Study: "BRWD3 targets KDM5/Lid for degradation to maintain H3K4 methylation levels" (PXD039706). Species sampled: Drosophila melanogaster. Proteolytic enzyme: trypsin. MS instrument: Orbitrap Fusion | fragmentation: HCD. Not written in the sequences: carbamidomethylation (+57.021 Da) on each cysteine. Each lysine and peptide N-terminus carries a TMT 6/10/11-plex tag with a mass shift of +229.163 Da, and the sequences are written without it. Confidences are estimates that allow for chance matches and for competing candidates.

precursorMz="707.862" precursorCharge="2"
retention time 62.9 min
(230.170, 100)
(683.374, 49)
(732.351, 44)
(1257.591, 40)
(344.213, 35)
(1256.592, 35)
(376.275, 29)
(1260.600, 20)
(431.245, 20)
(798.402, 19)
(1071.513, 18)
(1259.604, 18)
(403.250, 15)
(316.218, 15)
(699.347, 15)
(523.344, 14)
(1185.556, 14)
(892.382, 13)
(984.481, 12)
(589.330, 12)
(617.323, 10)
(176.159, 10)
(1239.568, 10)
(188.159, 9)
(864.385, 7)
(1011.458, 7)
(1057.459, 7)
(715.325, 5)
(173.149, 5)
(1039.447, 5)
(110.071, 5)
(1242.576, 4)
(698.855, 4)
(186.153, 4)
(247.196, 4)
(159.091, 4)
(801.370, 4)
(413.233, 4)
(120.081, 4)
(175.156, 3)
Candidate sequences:
1. NSWDCFK, confident, 99%
Elemental formula: C58[13C]8H97N13[15N]2O17S | Calculated mass: 1413.7117 Da | Explained intensity: 70% | Cleavages seen: 6 of 6
Peak labels:
imm(F)	120.08
imm(W)	159.09
intact tag	230.17
a1	316.22
b1	344.21
y1	376.28
a2	403.25
b2-H2O	413.23
b2	431.25
y2	523.34
a3	589.33
b3	617.32
y3	683.37
parent-H2O(2+)	698.86
parent-NH3(2+)	699.35
b4-NH3	715.33
b4	732.35
y4	798.40
a5	864.39
b5	892.38
y5	984.48
a6	1011.46
b6	1039.45
y6	1071.51